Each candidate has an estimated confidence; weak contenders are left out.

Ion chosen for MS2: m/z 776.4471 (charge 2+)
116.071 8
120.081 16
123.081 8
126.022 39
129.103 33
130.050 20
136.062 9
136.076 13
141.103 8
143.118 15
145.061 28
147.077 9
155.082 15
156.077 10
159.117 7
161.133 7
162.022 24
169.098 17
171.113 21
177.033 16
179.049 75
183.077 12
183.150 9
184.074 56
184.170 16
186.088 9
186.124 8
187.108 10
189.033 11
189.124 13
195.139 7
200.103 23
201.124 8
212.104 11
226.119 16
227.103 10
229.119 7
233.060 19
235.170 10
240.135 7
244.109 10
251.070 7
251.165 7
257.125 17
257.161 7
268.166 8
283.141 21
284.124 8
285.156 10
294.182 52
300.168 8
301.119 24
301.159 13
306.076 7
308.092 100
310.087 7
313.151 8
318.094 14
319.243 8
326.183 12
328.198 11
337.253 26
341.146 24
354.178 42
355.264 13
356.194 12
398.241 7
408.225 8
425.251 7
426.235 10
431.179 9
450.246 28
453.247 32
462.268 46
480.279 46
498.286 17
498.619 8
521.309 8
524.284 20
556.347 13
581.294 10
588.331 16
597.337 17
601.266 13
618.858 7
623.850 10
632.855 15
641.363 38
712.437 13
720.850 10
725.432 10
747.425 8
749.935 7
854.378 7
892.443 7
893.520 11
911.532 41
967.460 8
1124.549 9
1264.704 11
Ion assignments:
* 189.12 = y(2)
* 641.36 = y(8)
* 200.10 = b(2)
* 257.13 = b(3)
* 356.19 = b(4)
* 725.43 = b(8)
* 911.53 = b(10)
* 597.34 = b(14)++
* 1264.70 = b(15)
* 632.86 = b(15)++
* 171.11 = y(2)-H2O
* 183.08 = b(2)-NH3
* 524.28 = b(6)-NH3
* 893.52 = b(10)-H2O
* 588.33 = b(14)-H2O++
* 623.85 = b(15)-H2O++
* 328.20 = a(4)
Top candidate: AQGVGKLASVPAGGAVAV
Certainty: highly likely, 90%
Lower-ranked matches: none in contention
PTMs: none
Molecular formula: C68H118N20O21
Monoisotopic mass: 1550.8780 Da
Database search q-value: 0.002
Residues the ladder does not order: A1-Q2, G5-A8, S9-V10, P11-G14, A17-V18

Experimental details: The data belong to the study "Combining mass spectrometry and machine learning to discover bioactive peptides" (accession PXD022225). The sample under study is from Mus musculus. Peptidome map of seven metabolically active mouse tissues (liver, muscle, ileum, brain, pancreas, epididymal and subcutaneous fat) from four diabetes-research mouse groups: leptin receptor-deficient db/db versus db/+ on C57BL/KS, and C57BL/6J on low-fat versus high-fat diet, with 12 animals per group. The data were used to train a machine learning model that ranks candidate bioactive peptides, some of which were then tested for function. No enzymatic digestion preceded the measurement of these peptides. Acquired with HCD fragmentation.